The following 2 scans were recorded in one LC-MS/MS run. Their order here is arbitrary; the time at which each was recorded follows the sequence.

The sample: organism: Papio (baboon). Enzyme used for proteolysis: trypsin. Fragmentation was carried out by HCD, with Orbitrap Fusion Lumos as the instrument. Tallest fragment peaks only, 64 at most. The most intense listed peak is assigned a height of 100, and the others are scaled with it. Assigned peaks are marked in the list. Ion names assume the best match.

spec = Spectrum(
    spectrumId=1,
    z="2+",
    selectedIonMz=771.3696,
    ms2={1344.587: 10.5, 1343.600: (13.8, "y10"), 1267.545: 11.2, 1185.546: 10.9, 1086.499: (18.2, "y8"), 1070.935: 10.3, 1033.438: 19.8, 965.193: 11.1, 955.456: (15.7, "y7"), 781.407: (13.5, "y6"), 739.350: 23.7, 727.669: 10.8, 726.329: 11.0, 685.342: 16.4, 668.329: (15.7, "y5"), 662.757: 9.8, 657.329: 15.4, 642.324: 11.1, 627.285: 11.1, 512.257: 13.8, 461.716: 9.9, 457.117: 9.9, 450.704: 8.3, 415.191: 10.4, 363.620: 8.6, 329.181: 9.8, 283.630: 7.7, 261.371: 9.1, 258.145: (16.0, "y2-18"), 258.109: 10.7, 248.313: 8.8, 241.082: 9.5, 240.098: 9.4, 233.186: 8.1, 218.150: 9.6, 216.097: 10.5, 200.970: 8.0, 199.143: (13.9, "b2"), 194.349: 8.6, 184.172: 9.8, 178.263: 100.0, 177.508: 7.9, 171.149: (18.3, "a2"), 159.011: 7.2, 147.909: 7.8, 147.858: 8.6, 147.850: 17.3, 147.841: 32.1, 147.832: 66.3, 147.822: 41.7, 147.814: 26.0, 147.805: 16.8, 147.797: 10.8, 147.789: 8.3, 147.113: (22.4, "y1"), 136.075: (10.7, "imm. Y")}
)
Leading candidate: VVEQMC[Propionamide]ITQYEK (90%)
Recorded at 44.2 min

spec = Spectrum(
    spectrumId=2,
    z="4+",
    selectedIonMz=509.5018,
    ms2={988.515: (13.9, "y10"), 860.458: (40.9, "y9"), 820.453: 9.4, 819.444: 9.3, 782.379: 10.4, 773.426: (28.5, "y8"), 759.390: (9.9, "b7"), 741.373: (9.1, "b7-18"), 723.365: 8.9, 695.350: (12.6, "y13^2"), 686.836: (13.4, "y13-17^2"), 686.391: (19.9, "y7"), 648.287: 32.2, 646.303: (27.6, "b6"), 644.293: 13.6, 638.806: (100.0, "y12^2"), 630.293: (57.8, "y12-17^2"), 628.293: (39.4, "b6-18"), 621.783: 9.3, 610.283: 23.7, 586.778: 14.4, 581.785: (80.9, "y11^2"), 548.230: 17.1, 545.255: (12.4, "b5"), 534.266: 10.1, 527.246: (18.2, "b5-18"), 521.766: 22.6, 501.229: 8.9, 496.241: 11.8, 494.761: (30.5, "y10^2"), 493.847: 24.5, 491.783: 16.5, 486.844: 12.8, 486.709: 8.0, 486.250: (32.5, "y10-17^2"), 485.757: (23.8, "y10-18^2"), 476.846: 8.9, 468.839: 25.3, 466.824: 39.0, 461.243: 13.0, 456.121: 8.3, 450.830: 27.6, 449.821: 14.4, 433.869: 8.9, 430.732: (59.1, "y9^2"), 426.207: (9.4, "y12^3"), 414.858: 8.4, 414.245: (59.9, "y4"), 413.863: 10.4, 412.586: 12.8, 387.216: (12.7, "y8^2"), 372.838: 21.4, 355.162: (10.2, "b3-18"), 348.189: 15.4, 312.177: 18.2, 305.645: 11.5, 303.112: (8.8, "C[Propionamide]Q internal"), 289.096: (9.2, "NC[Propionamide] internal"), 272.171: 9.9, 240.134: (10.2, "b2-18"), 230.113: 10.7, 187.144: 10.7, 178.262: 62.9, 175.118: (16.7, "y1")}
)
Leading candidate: EKDTATLNC[Propionamide]QSSGSKPAAR (90%)
Recorded at 18.2 min